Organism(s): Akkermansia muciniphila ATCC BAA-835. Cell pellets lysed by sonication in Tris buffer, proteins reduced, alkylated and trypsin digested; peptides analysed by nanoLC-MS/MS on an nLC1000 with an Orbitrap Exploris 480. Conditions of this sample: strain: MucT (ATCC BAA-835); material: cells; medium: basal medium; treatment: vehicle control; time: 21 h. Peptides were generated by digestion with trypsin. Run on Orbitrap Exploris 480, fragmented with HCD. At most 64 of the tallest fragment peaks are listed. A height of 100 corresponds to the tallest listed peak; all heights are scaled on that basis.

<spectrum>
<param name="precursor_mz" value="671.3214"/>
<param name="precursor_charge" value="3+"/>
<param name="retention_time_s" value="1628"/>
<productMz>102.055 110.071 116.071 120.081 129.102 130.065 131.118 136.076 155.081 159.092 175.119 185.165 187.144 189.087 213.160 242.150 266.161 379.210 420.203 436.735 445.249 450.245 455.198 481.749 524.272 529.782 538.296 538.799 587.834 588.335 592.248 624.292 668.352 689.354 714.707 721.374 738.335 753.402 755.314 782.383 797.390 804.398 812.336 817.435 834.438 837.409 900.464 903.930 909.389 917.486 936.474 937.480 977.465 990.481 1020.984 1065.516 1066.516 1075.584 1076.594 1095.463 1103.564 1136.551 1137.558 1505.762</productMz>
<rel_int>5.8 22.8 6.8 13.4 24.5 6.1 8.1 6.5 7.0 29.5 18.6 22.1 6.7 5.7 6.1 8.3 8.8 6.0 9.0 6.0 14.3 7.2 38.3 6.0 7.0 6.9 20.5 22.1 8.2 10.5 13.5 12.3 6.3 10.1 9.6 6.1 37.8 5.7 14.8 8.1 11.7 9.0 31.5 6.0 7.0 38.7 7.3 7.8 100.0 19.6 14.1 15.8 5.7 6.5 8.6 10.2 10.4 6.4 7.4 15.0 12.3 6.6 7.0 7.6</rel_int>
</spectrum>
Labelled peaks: 120.08 -> F immonium, 136.08 -> Y immonium, 159.09 -> W immonium, 175.12 -> y(1), 420.20 -> y(3), 450.25 -> b(8)-H2O++, 455.20 -> y(8)++, 592.25 -> y(5), 755.31 -> y(6), 804.40 -> b(7), 812.34 -> y(7), 900.46 -> b(8)-NH3, 909.39 -> y(8), 917.49 -> b(8), 1095.46 -> y(9), 1103.56 -> b(9)
ID: KDKNGNFIWPGYGDNMR, 0.99
Theoretical neutral mass: 2010.9370 Da | Precursor mass error: +2.7 ppm | Cleavages seen: 8 of 16 | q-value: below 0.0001 | Species: Akkermansia muciniphila | Observed mass: 2010.942 Da | Order taken from the database: K1-F7, G13-D14, N15-M16